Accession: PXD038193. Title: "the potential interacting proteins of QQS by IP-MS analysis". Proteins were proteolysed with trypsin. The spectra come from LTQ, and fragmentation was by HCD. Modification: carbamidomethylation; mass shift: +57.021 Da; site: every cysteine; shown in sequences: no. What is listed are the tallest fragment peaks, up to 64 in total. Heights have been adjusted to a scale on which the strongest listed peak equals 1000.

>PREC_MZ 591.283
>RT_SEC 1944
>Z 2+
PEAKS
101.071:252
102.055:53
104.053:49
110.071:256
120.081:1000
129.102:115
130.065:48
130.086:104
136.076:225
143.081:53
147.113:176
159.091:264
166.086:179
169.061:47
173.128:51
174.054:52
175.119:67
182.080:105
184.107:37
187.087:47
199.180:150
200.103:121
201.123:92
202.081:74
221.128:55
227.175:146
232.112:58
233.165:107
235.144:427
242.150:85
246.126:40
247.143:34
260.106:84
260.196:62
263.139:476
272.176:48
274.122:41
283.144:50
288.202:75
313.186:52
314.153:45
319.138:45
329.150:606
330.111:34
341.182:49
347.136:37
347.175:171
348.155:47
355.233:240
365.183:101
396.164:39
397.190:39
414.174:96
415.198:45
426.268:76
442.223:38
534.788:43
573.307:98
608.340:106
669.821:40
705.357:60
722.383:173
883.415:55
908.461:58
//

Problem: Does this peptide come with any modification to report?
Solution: No, none.

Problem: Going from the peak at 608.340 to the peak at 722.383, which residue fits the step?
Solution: Gap 114.043: asparagine (N), residue mass 114.043.

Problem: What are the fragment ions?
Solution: 147.113 [y1 +K]; 260.196 [y2 +L]; 608.340 [y5 +SNF]; 722.383 [y6 +N]; 908.461 [y7 +W]; 129.102 [y1-H2O]; 130.086 [y1-NH3]; 705.357 [y6-NH3]; 169.061 [b2-H2O]; 102.055 [a1]; 120.081 [imm. F]; 159.091 [imm. W]

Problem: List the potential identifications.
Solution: EGSWNSNFLK (confidence 99%)

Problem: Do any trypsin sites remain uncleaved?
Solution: There are none.